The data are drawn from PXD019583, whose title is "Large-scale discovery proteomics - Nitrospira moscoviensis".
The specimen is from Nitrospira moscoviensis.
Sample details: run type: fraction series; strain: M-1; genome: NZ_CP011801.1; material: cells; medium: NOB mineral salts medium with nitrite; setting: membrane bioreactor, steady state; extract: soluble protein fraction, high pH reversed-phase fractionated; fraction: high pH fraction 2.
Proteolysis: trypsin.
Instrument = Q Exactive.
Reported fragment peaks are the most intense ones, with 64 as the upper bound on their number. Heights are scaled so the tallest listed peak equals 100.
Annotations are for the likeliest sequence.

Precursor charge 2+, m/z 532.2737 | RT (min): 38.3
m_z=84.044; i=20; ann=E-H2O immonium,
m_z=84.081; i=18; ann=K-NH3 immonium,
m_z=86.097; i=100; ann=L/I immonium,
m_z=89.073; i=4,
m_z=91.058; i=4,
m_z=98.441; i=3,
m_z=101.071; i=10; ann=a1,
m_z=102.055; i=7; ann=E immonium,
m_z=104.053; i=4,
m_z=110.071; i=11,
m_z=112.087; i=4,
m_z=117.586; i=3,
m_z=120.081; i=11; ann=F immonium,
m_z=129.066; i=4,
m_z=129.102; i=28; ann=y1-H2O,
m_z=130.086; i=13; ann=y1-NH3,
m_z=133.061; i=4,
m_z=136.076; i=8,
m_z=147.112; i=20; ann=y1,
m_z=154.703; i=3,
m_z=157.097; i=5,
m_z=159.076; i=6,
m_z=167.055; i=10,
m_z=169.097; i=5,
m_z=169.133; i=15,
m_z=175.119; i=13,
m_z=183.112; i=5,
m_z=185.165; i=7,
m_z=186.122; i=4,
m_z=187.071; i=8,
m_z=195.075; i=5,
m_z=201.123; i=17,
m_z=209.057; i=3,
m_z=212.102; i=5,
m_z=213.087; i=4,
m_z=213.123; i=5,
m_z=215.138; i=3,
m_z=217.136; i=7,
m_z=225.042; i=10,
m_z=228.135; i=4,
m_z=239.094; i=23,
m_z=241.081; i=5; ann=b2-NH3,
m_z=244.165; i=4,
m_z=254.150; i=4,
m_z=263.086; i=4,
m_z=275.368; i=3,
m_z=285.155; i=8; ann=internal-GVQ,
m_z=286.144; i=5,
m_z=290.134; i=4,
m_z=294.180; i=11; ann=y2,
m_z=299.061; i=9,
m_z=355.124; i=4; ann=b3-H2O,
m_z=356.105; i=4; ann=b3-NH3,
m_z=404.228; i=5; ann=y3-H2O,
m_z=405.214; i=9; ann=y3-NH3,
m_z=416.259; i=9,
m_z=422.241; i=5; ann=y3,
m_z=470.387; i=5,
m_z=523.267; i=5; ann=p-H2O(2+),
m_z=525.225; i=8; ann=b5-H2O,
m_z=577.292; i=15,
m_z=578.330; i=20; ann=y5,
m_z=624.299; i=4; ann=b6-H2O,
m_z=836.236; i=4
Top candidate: QEDIGVQFK
ID confidence: 0.98
Formula: C47H74N12O16
Calculated monoisotopic mass: 1062.5346 Da
Backbone bonds with an ion: 4 of 8
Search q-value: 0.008
Source protein: Putative Quinol-cytochrome c reductase, FeS subunit, modulated with PRC-barrel (Modular protein) (NITMOv2_0734, A0A0K2G8A8)
Neutral mass: 1062.533 Da
Order taken from the database: Q1-I4, G5-V6